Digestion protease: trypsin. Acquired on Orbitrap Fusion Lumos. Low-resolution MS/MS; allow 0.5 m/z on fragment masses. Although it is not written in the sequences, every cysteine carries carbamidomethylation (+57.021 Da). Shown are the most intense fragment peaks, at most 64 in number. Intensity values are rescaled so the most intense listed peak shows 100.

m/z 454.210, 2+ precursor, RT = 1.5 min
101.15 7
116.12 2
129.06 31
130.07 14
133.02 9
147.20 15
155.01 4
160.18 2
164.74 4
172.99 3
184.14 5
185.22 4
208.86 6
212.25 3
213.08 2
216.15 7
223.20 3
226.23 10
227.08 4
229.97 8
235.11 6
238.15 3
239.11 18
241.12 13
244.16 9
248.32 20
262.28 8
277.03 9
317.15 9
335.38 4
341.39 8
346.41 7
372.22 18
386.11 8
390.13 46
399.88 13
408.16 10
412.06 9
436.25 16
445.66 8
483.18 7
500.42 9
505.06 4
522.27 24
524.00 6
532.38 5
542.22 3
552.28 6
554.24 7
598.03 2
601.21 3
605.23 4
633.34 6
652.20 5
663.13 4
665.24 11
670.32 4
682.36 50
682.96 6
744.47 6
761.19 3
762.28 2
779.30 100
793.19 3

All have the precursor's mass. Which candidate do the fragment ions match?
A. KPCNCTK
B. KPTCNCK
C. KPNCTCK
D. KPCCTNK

Candidate A. Match counts for b and y ions: 12 for A, 9 for B, 10 for C and 9 for D.

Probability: 99%
Explained peaks:
  101.15 a1
  129.06 y1-H2O
  147.20 y1
  226.23 b2
  248.32 y2
  386.11 b3
  390.13 y6^2
  408.16 y3
  483.18 b4-NH3
  500.42 b4
  522.27 y4
  665.24 y5-NH3
  682.36 y5
  744.47 b6-NH3
  779.30 y6